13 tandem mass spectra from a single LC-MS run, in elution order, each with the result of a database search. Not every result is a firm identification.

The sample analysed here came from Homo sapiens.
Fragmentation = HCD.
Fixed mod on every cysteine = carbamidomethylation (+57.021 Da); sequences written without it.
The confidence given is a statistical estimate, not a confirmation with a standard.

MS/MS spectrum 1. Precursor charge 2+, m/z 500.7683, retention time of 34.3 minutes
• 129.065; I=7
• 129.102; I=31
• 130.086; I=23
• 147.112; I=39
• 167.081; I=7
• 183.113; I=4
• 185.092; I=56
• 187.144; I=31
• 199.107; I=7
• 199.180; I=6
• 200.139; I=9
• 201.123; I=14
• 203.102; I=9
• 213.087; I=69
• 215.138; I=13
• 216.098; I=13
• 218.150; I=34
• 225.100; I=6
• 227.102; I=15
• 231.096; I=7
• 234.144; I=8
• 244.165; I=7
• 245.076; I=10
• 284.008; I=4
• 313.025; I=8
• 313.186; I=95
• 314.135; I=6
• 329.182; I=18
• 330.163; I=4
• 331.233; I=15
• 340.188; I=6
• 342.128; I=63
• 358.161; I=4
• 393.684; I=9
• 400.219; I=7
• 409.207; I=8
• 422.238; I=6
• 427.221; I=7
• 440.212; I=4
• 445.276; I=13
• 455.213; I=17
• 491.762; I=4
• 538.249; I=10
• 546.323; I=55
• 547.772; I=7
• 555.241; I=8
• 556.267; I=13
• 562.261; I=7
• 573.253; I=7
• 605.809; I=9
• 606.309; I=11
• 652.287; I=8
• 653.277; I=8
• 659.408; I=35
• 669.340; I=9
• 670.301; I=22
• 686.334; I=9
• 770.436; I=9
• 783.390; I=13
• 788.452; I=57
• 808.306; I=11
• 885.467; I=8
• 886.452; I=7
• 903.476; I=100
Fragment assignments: y1 = 147.112, y2 = 218.150, y3 = 331.233, y4 = 445.276, y5 = 546.323, y6 = 659.408, y7 = 788.452, y8 = 903.476, b2 = 213.087, b3 = 342.128, b4 = 455.213, b6 = 670.301, b7 = 783.390, y1-H2O = 129.102, y1-NH3 = 130.086, y2-H2O = 200.139, y2-NH3 = 201.123, y7-H2O = 770.436, y8-H2O = 885.467, y8-NH3 = 886.452, b5-H2O = 538.249, b6-H2O = 652.287, b6-NH3 = 653.277, a2 = 185.092, a3 = 314.135, a4 = 427.221, prec-H2O++ = 491.762, int IT-CO = 187.144, int IT = 215.138, int TN = 216.098, int DQ[Deamidated] = 245.076, int ITN = 329.182, int DQ[Deamidated]I = 358.161, int TNIA = 400.219
Likeliest peptide: PDQ[Deamidated]ITNIAK
How sure: high, 99%
Lower-ranked matches: none close

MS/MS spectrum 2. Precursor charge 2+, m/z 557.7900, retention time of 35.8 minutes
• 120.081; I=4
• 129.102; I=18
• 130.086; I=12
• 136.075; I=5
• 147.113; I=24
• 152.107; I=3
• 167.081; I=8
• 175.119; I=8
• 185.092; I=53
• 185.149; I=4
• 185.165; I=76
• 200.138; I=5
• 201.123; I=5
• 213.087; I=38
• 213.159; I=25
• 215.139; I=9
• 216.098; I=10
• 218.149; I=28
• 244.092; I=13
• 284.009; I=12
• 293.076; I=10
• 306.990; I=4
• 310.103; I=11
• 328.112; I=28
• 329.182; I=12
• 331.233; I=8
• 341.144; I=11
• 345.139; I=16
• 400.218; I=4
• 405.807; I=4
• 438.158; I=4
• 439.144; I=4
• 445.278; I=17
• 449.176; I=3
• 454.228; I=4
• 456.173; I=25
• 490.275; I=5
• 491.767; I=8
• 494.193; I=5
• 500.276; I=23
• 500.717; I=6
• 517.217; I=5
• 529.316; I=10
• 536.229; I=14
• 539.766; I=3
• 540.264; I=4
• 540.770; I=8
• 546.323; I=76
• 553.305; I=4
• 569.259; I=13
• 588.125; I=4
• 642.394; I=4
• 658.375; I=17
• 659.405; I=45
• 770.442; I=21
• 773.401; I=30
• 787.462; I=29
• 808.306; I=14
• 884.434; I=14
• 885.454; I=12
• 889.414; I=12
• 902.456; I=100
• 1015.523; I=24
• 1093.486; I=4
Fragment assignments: y1 = 147.113, y2 = 218.149, y3 = 331.233, y4 = 445.278, y5 = 546.323, y6 = 659.405, y7 = 787.462, y9++ = 500.276, b2 = 213.087, b3 = 328.112, b4 = 456.173, b5 = 569.259, y1-H2O = 129.102, y1-NH3 = 130.086, y2-H2O = 200.138, y2-NH3 = 201.123, y7-NH3 = 770.442, y8-NH3 = 885.454, y9-NH3++ = 491.767, b3-H2O = 310.103, b4-H2O = 438.158, b4-NH3 = 439.144, a2 = 185.092, int IT = 215.139, int TN = 216.098, int DQ = 244.092, int ITN = 329.182, int PDQ = 341.144, int TNIA = 400.218, int PDQI = 454.228
Likeliest peptide: DPDQITNIAK
How sure: high, 99%
Lower-ranked matches: none close

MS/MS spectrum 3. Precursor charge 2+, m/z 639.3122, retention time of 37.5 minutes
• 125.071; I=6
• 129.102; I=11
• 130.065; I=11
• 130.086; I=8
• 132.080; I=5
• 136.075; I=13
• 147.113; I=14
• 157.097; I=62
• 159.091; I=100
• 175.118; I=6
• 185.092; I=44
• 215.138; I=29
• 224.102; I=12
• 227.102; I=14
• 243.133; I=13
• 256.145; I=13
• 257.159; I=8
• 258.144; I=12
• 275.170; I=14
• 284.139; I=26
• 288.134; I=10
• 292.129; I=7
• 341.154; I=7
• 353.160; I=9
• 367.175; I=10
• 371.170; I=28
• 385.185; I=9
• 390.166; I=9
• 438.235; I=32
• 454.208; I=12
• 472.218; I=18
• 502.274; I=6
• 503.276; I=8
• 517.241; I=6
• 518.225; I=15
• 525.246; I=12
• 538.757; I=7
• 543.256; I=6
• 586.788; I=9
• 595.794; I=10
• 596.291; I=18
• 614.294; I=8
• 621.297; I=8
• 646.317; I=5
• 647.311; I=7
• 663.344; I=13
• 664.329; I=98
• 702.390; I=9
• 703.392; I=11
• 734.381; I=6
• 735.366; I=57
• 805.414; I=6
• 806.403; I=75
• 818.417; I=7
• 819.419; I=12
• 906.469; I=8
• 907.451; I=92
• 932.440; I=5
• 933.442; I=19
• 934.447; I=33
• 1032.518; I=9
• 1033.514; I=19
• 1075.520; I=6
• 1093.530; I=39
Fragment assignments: y1 = 147.113, y2 = 275.170, y3 = 438.235, y5 = 664.329, y6 = 735.366, y7 = 806.403, y8 = 907.451, y9 = 1093.530, y10++ = 595.794, b2 = 185.092, b3 = 371.170, b4 = 472.218, b5 = 543.256, b6 = 614.294, y1-H2O = 129.102, y1-NH3 = 130.086, y2-H2O = 257.159, y2-NH3 = 258.144, y9-H2O = 1075.520, y9-NH3++ = 538.757, y10-H2O++ = 586.788, b3-H2O = 353.160, b4-H2O = 454.208, b5-H2O = 525.246, a2 = 157.097, int PQ[Deamidated] = 227.102, int PW-CO = 256.145, int PW = 284.139, int WT = 288.134, int YQ = 292.129, int PWT-H2O = 367.175, int PWT = 385.185, int PQ[Deamidated]Y = 390.166, int PQ[Deamidated]YQ = 518.225, imm Y = 136.075, imm W = 159.091
Likeliest peptide: SPWTAAPQ[Deamidated]YQK
How sure: high, 99%
Lower-ranked matches: none close

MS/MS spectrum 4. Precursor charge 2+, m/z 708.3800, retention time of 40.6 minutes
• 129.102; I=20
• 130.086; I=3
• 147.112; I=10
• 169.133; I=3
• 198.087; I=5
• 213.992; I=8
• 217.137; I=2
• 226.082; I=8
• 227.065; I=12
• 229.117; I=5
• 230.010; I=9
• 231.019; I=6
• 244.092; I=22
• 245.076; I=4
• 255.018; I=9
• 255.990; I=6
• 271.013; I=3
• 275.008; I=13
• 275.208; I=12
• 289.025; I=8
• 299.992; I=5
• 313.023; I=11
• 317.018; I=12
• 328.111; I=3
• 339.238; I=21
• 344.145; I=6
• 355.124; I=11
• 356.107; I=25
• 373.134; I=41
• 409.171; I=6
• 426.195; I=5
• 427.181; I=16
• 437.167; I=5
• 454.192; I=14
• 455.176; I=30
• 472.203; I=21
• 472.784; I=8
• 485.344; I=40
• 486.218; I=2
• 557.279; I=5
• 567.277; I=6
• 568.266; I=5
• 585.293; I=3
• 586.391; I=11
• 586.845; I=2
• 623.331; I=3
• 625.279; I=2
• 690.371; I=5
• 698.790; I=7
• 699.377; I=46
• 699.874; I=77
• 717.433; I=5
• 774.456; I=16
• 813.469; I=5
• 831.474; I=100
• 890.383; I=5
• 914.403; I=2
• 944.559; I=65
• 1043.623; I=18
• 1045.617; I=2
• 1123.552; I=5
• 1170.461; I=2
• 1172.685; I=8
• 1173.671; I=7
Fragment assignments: y1 = 147.112, y2 = 275.208, y4 = 485.344, y5 = 586.391, y6 = 717.433, y7 = 774.456, y8 = 831.474, y9 = 944.559, y9++ = 472.784, y10 = 1043.623, y11++ = 586.845, b2 = 244.092, b3 = 373.134, b4 = 472.203, b5 = 585.293, y1-H2O = 129.102, y1-NH3 = 130.086, y8-H2O = 813.469, b2-H2O = 226.082, b2-NH3 = 227.065, b3-H2O = 355.124, b3-NH3 = 356.107, b4-H2O = 454.192, b4-NH3 = 455.176, b5-H2O = 567.277, b5-NH3 = 568.266, b6-NH3 = 625.279, b11-H2O = 1123.552, prec-H2O++ = 699.377, prec-NH3++ = 699.874, int EV = 229.117, int DE = 245.076, int PLK = 339.238, int DEV = 344.145
Likeliest peptide: QDEVLGGMTPLKK
How sure: high, 99%
Lower-ranked matches: none close

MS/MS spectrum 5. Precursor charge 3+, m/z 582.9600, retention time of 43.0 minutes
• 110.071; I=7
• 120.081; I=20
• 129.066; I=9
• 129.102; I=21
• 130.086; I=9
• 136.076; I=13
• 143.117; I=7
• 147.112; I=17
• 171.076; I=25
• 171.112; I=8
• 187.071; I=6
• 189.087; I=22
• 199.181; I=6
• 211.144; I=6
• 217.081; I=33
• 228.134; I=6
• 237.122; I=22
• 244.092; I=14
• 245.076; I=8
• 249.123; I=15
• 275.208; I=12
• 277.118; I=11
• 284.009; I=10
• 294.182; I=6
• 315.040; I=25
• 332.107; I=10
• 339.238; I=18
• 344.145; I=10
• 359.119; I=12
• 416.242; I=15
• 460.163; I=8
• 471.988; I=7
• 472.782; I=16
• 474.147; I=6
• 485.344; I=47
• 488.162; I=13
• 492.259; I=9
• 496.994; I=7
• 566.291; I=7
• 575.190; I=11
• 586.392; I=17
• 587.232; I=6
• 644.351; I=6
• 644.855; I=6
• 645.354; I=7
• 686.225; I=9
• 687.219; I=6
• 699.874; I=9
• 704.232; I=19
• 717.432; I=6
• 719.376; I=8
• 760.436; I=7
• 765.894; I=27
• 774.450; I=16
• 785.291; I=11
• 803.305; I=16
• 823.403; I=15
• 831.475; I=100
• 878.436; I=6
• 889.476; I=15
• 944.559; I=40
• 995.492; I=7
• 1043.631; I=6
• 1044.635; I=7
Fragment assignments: y1 = 147.112, y2 = 275.208, y4 = 485.344, y5 = 586.392, y6 = 717.432, y7 = 774.450, y8 = 831.475, y8++ = 416.242, y9 = 944.559, y9++ = 472.782, y10 = 1043.631, y12++ = 644.351, y14++ = 765.894, y15++ = 823.403, b2 = 217.081, b3 = 332.107, b4 = 460.163, b5 = 575.190, b6 = 704.232, b7 = 803.305, y1-H2O = 129.102, y1-NH3 = 130.086, y13-NH3++ = 699.874, b6-H2O = 686.225, b7-H2O = 785.291, a2 = 189.087, int LG-CO = 143.117, int LG = 171.112, int PL = 211.144, int LGG = 228.134, int DQ = 244.092, int DE = 245.076, int PLK = 339.238, int DEV = 344.145, int DDQ = 359.119, int DDQD = 474.147, int DQDE = 488.162, y12++ 13C = 644.855, y12++ 13C2 = 645.354, y10 13C = 1044.635
Likeliest peptide: TDDQDEVLGGMTPLKK
How sure: fairly high, 90%
Lower-ranked matches: none close

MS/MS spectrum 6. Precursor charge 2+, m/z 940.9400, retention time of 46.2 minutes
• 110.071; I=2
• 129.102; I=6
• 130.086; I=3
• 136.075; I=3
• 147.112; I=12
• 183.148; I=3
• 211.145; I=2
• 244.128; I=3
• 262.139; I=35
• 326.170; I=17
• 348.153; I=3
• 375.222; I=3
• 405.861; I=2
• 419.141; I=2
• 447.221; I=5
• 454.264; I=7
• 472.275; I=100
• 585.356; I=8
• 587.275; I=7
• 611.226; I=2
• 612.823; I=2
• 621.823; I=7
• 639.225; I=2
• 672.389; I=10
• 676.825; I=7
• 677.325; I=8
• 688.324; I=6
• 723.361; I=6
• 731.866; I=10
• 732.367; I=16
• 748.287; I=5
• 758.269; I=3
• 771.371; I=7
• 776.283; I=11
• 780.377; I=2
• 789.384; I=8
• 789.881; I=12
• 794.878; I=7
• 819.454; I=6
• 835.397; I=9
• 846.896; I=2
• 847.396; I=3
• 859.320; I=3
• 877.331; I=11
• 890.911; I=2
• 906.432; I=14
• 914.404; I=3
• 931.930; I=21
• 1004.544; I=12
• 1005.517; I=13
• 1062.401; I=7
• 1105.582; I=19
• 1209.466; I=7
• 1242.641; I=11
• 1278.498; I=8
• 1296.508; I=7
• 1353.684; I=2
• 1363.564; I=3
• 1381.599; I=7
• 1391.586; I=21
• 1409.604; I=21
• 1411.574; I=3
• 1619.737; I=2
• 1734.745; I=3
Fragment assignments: y1 = 147.112, y2 = 262.139, y3 = 375.222, y4 = 472.275, y5 = 585.356, y6 = 672.389, y7 = 819.454, y9 = 1004.544, y10 = 1105.582, y11 = 1242.641, y11++ = 621.823, y13++ = 731.866, y14++ = 789.384, y15++ = 846.896, b4 = 419.141, b6 = 639.225, b7 = 776.283, b8 = 877.331, b10 = 1062.401, b11 = 1209.466, b12 = 1296.508, b13 = 1409.604, b15 = 1619.737, b16 = 1734.745, y1-H2O = 129.102, y1-NH3 = 130.086, y2-H2O = 244.128, y4-H2O = 454.264, y11-H2O++ = 612.823, y13-NH3++ = 723.361, y14-H2O++ = 780.377, b7-H2O = 758.269, b8-H2O = 859.320, b12-H2O = 1278.498, b13-H2O = 1391.586, a6 = 611.226, a7 = 748.287, a13 = 1381.599, prec-H2O++ = 931.930, int LP-CO = 183.148, int LP = 211.145, int PID = 326.170, imm H = 110.071, imm Y = 136.075, y13++ 13C = 732.367, y14++ 13C = 789.881, y15++ 13C = 847.396
Likeliest peptide: TSDN[Deamidated]GYHTGQFSLPIDK
How sure: high, 99%
Lower-ranked matches: none close

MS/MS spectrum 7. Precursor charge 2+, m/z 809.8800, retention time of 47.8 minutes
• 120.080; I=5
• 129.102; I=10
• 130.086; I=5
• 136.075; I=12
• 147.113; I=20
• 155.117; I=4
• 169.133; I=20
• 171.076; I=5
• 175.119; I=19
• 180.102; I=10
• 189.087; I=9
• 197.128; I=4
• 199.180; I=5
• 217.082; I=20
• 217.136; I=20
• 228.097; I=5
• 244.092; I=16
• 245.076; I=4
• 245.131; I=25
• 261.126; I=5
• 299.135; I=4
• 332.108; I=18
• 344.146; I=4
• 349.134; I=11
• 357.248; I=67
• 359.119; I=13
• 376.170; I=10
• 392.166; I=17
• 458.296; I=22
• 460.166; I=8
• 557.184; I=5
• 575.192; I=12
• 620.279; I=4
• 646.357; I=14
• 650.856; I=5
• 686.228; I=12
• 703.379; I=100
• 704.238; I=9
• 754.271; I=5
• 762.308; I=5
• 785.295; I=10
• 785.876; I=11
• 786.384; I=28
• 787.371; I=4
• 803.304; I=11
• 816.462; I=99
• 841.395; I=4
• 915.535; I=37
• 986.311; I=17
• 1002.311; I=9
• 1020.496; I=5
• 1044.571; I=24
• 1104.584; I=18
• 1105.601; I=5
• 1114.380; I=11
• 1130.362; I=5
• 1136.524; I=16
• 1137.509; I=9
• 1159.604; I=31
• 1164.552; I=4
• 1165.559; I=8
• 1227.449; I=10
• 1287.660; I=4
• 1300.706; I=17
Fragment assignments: y1 = 147.113, y3 = 357.248, y4 = 458.296, y6 = 646.357, y7 = 703.379, y8 = 816.462, y9 = 915.535, y10 = 1044.571, y11 = 1159.604, y12 = 1287.660, b2 = 217.082, b3 = 332.108, b4 = 460.166, b5 = 575.192, b6 = 704.238, b7 = 803.304, y1-H2O = 129.102, y1-NH3 = 130.086, b5-H2O = 557.184, b6-H2O = 686.228, b7-H2O = 785.295, a2 = 189.087, int DQ = 244.092, int DE = 245.076, int DEV = 344.146, int DDQ = 359.119
Likeliest peptide: TDDQDEVLGGMTPLK
How sure: high, 99%
Lower-ranked matches: none close

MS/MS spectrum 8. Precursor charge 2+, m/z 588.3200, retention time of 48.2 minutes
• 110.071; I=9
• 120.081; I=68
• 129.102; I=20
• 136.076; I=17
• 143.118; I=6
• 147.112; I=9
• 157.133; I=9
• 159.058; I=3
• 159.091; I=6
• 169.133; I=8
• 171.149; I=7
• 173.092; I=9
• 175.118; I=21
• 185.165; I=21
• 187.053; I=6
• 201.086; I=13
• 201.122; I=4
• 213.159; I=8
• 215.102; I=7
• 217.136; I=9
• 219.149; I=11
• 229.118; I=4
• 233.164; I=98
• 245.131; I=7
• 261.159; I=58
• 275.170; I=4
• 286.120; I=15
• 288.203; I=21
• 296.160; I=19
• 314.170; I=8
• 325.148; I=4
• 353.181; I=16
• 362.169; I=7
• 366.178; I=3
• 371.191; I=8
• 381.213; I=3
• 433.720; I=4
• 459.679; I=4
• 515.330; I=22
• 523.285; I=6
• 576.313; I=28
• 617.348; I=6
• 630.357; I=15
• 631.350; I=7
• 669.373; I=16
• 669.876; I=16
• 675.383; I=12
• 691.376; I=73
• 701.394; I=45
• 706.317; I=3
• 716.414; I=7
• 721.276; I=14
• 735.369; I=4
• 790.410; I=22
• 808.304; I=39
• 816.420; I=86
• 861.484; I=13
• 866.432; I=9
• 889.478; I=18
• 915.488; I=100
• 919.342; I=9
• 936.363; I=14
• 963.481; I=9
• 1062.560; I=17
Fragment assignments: y1 = 175.118, y4 = 515.330, y5 = 630.357, y6 = 701.394, y7 = 816.420, y8 = 915.488, y9 = 1062.560, b2 = 261.159, a2 = 233.164, int IV-CO = 185.165, int IV = 213.159, int VD = 215.102, int FVD = 362.169, imm F = 120.081
Likeliest peptide: IFVDADQIVR
How sure: low, 45%
Lower-ranked matches: LFVDADQIVR - low, 45%
These differ only by I and L, which have the same mass.

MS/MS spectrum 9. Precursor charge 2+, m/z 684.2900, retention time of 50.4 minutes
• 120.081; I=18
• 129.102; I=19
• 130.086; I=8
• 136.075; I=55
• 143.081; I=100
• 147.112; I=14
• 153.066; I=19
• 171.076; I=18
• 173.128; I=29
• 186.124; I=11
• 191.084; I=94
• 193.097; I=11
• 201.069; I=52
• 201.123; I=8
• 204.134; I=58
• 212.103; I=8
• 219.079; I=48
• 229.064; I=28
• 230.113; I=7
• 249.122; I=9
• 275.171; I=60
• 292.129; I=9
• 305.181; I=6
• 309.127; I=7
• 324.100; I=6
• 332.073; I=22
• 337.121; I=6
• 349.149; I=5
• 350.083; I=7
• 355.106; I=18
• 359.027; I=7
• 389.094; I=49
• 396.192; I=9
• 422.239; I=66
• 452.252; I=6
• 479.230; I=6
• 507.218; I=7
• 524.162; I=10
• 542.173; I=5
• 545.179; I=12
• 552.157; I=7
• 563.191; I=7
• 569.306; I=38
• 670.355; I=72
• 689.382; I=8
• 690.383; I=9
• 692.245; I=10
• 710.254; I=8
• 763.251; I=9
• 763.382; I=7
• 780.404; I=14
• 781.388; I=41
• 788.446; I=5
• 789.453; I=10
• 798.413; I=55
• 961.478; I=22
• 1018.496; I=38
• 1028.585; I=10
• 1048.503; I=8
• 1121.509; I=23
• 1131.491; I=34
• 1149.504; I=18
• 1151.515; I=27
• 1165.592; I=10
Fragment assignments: y1 = 147.112, y2 = 204.134, y3 = 275.171, y4 = 422.239, y5 = 569.306, y6 = 670.355, y7 = 798.413, y8 = 961.478, y9 = 1018.496, b2 = 350.083, y1-H2O = 129.102, y1-NH3 = 130.086, y2-H2O = 186.124, y7-H2O = 780.404, y7-NH3 = 781.388, b2-H2O = 332.073, b3-H2O = 389.094, b4-H2O = 552.157, int QT-H2O = 212.103, int QT = 230.113, int TF = 249.122, int YQ = 292.129, int GYQ = 349.149, int TFF = 396.192, imm F = 120.081, imm Y = 136.075
Likeliest peptide: [Acetyl]-M[Oxidation]CGYQTFFAGK
How sure: high, 99%
Lower-ranked matches: none close

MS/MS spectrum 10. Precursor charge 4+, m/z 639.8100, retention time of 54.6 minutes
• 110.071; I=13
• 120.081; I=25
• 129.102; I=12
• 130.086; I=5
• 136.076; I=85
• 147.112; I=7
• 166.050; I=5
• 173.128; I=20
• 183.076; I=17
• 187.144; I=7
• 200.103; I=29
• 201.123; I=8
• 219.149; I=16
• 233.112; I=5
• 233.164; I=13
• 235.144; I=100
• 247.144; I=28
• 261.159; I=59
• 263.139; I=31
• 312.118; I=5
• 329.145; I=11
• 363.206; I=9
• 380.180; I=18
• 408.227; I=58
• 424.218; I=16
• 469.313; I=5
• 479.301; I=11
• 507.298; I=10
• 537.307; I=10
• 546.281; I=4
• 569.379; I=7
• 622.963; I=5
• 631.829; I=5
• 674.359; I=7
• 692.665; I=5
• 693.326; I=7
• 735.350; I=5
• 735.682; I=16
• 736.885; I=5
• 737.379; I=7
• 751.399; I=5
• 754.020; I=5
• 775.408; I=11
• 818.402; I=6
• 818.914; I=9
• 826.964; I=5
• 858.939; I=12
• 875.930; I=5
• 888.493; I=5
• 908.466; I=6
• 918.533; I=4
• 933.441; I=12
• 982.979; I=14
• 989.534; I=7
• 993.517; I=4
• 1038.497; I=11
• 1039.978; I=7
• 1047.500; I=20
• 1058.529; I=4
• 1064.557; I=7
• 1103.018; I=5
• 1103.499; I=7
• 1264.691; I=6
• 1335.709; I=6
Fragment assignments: y1 = 147.112, y2 = 261.159, y3 = 424.218, y4 = 537.307, y5 = 674.359, y6 = 775.408, y7 = 888.493, y8 = 989.534, y11 = 1335.709, y12++ = 736.885, y14++ = 875.930, y15++ = 933.441, y16++ = 982.979, y17++ = 1047.500, b2 = 263.139, y1-H2O = 129.102, y1-NH3 = 130.086, y17-H2O++ = 1038.497, y18-NH3++ = 1103.018, a2 = 235.144, int AQ = 200.103, int AQE = 329.145, imm H = 110.071, imm F = 120.081, imm Y = 136.076
Likeliest peptide: YVAQEVDDYHAFQTLTHIYNK as its M+1 isotope
How sure: fairly high, 90%
Lower-ranked matches: none close

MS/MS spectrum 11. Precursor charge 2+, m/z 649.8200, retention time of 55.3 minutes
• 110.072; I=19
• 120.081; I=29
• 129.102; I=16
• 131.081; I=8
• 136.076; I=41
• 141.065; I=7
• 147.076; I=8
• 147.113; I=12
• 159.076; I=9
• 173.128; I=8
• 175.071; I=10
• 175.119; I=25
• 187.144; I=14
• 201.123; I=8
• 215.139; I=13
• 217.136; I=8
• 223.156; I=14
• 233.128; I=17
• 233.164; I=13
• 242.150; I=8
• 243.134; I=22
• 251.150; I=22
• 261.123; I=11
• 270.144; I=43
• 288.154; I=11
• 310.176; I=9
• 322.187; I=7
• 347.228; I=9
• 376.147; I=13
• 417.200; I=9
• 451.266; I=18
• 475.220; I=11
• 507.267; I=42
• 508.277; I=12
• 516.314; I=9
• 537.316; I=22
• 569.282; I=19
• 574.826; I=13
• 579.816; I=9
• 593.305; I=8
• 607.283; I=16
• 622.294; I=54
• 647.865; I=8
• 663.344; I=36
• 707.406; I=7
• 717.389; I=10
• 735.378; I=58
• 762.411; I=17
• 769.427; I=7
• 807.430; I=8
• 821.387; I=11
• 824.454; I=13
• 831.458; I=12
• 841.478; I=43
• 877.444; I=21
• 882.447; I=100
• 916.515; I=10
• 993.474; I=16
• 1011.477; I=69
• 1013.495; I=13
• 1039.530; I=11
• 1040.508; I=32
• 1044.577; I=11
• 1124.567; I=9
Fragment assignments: y1 = 175.119, y2 = 322.187, y4 = 507.267, y5 = 622.294, y6 = 735.378, y7 = 882.447, y9 = 1124.567, b2 = 175.071, b3 = 288.154, b4 = 417.200, y8-H2O = 993.474, b3-H2O = 270.144, a2 = 147.076, int SI-CO = 173.128, int SI = 201.123, int IQ[Deamidated]-CO = 215.139, int IQ[Deamidated] = 243.134, imm F = 120.081
Likeliest peptide: SSIQ[Deamidated]FLDNAFR
How sure: high, 99%
Lower-ranked matches: none close

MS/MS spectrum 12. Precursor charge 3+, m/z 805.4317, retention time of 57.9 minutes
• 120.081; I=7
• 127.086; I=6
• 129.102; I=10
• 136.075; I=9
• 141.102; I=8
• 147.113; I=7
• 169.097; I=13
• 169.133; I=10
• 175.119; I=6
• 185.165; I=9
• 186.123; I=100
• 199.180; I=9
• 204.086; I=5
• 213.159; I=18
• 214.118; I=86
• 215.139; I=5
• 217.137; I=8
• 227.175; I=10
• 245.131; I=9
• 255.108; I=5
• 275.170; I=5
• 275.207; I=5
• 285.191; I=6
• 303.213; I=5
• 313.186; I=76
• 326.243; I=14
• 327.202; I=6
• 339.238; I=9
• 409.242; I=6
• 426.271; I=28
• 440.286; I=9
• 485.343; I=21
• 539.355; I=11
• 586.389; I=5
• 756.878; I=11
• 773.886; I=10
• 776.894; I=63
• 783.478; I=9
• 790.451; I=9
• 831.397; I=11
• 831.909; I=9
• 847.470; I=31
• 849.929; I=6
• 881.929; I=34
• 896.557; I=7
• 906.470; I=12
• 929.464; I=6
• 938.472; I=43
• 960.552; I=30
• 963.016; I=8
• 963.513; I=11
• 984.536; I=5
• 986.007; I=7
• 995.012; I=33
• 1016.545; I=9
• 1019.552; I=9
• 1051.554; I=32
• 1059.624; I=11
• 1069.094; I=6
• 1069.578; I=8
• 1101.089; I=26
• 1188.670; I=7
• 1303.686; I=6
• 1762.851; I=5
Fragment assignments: y1 = 147.113, y2 = 275.207, y4 = 485.343, y5 = 586.389, y7 = 790.451, y8 = 847.470, y9 = 960.552, y10 = 1059.624, y11 = 1188.670, y12 = 1303.686, y14++ = 773.886, y15++ = 831.397, y16 = 1762.851, y16++ = 881.929, y17++ = 938.472, y18++ = 995.012, y19++ = 1051.554, y20++ = 1101.089, b2 = 214.118, b3 = 313.186, b4 = 426.271, b5 = 539.355, y1-H2O = 129.102, y9-CH4SO = 896.557, y16-CH4SO++ = 849.929, y17-CH4SO++ = 906.470, y17-H2O++ = 929.464, y18-CH4SO++ = 963.016, y18-H2O++ = 986.007, y19-CH4SO++ = 1019.552, y20-CH4SO++ = 1069.094, b4-NH3 = 409.242, a2 = 186.123, a3 = 285.191, int VL-CO = 185.165, int LL-CO = 199.180, int VL = 213.159, int LT = 215.139, int LL = 227.175, int VLL = 326.243, int VLGG = 327.202, int PLK = 339.238, int TPLK = 440.286, y18-CH4SO++ 13C = 963.513
Likeliest peptide: NVVLLLTDDQDEVLGGM[Oxidation]TPLKK
How sure: high, 99%
Lower-ranked matches: none close

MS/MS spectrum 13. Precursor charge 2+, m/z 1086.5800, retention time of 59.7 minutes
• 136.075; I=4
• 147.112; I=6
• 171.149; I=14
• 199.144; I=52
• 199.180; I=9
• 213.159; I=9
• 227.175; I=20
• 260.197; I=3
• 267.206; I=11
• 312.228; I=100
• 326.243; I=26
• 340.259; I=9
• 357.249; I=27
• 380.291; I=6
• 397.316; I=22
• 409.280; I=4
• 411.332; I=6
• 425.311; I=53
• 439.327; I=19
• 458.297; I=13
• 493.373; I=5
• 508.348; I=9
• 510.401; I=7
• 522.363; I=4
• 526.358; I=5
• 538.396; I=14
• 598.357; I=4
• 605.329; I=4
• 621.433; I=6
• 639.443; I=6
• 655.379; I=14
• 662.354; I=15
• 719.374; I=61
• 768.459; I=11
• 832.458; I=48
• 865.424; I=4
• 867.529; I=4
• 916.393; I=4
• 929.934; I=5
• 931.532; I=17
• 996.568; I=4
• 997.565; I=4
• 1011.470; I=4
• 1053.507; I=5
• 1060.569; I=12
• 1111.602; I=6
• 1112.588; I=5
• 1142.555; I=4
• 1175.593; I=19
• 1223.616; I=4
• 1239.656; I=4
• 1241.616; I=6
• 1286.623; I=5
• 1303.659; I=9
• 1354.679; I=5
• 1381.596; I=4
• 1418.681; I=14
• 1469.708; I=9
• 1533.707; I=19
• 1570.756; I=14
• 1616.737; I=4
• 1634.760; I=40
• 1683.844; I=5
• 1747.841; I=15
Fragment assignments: y1 = 147.112, y2 = 260.197, y3 = 357.249, y4 = 458.297, y5 = 605.329, y6 = 662.354, y7 = 719.374, y8 = 832.458, y9 = 931.532, y10 = 1060.569, y11 = 1175.593, y12 = 1303.659, y13 = 1418.681, y14 = 1533.707, y15 = 1634.760, y16 = 1747.841, b2 = 199.144, b3 = 312.228, b4 = 425.311, b5 = 538.396, b6 = 639.443, b10 = 1112.588, b11 = 1241.616, y6-CH4SO = 598.357, y7-CH4SO = 655.379, y8-CH4SO = 768.459, y9-CH4SO = 867.529, y10-CH4SO = 996.568, y11-CH4SO = 1111.602, y12-CH4SO = 1239.656, y12-NH3 = 1286.623, y13-CH4SO = 1354.679, y14-CH4SO = 1469.708, y15-CH4SO = 1570.756, y15-H2O = 1616.737, y16-CH4SO = 1683.844, y16-H2O++ = 865.424, b6-H2O = 621.433, b11-H2O = 1223.616, a2 = 171.149, a4 = 397.316, a5 = 510.401, int LL-CO = 199.180, int VL = 213.159, int LL = 227.175, int VLL = 326.243, int LLL = 340.259, int VLLL = 439.327, y10-CH4SO 13C = 997.565
Likeliest peptide: VVLLLTDDQDEVLGGM[Oxidation]TPLK
How sure: high, 99%
Lower-ranked matches: none close